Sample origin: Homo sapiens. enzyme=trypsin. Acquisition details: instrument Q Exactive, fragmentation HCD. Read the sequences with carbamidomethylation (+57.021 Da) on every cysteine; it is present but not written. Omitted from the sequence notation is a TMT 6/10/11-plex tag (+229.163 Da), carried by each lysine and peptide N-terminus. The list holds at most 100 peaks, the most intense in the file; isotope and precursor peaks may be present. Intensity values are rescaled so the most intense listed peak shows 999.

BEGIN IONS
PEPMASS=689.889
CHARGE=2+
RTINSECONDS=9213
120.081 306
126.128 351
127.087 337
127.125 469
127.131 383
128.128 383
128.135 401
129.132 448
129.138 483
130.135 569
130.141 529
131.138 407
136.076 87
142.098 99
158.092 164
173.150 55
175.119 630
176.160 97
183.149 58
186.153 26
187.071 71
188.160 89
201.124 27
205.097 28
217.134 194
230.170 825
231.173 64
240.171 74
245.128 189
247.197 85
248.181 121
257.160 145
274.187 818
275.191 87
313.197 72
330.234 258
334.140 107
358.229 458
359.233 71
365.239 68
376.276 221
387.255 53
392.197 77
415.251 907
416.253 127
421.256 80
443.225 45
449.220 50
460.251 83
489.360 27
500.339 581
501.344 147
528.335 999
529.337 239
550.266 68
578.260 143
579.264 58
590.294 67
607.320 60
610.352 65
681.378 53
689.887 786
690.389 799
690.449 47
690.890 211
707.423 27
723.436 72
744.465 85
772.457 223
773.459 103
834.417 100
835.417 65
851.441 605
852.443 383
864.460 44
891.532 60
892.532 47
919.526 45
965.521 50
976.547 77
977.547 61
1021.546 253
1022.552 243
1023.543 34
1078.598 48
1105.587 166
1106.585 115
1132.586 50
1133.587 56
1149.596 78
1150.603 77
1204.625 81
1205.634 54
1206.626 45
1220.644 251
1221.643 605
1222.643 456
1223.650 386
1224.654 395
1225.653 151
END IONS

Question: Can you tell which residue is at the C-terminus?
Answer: The residue is arginine (R).

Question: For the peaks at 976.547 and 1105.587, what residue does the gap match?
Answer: The step is 129.040; glutamine (Q) with deamidation has residue mass 129.043 and matches it.

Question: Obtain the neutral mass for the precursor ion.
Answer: 1377.763 Da; that is (m/z − 1.00728) times 2.

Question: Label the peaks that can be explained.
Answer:
y1 +R 175.119
y2 +V 274.187
y4 +GQ[Deamidated] 460.251
y5 +F 607.320
y7 +PF 851.441
y9 +GI 1021.546
b1 +Q 358.229
b2 +G 415.251
b3 +I 528.335
b5 +PF 772.457
b6 +F 919.526
b7 +G 976.547
b8 +Q[Deamidated] 1105.587
y1-NH3 158.092
y2-NH3 257.160
y4-NH3 443.225
y5-NH3 590.294
y7-NH3 834.417
a1 330.234
a2 387.255
a3 500.339
a5 744.465
a6 891.532
prec-NH3++ 681.378
prec++ 689.887
int(GQ[Deamidated]) 187.071
int(FG) 205.097
int(PF-CO) 217.134
int(PF) 245.128
int(FGQ[Deamidated]) 334.140
int(PFF) 392.197
int(PFFG) 449.220
int(PFFGQ[Deamidated]) 578.260
immonium F 120.081
cleaved tag 230.170
reporter ion 126.128
reporter ion 127.125
reporter ion 127.131
reporter ion 128.128
reporter ion 128.135
reporter ion 129.132
reporter ion 129.138
reporter ion 130.135
reporter ion 130.141
reporter ion 131.138
cleaved tag isotope 231.173
y2 isotope 275.191
b1 isotope 359.233
b2 isotope 416.253
a3 isotope 501.344
b3 isotope 529.337
int(PFFGQ[Deamidated]) isotope 579.264
prec++ isotope 690.389
prec++ 2nd isotope 690.890
b5 isotope 773.459
y7-NH3 isotope 835.417
y7 isotope 852.443
a6 isotope 892.532
b7 isotope 977.547
y9 isotope 1022.552
b8 isotope 1106.585

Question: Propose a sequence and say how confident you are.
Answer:
1) QGIPFFGQ[Deamidated]VR - 99%